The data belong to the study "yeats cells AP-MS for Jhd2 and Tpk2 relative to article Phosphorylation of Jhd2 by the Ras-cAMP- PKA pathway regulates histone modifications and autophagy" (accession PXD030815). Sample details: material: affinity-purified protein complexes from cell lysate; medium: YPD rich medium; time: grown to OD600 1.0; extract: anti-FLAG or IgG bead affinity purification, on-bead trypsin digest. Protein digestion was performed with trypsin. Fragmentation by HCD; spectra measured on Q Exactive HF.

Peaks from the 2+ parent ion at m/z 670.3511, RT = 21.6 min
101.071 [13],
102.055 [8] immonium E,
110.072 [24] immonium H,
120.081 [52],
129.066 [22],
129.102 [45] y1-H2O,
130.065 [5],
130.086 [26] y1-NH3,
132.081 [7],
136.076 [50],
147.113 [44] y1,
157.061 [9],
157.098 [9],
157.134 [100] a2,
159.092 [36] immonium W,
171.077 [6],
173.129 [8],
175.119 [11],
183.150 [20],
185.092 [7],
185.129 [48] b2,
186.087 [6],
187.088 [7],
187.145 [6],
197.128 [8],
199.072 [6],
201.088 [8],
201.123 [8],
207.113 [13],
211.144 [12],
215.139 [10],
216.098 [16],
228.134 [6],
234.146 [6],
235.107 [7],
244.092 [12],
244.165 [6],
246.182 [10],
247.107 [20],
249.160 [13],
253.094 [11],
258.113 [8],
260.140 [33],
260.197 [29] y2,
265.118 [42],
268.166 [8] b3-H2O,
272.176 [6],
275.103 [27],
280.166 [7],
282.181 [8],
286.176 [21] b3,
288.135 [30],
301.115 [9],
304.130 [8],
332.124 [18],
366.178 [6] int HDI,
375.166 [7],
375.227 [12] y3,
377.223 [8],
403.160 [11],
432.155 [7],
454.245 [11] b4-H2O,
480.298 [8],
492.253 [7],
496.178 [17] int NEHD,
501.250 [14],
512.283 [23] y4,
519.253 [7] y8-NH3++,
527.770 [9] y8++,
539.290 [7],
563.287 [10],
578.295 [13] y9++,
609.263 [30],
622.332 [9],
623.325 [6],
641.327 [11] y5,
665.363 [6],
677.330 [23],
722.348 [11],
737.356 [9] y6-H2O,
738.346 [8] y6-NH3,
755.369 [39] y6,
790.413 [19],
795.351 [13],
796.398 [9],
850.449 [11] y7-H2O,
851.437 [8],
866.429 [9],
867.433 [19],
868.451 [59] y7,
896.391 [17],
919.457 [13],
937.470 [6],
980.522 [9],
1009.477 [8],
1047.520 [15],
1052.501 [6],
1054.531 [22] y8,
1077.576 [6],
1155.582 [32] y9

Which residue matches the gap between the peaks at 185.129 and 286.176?
Observed difference: 101.047. Matching residue: threonine (T). Residue mass: 101.048.

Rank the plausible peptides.
#1 AITWLNEHDIK (99%)

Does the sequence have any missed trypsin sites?
None present.

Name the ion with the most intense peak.
m/z: 157.134 | Ion: a2 | Description: the first 2 residues (AI), charge 1+, minus CO

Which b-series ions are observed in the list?
b2 and b3.

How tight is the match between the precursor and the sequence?
Using the theoretical m/z of 670.3539, one obtains an error of -4.1 ppm.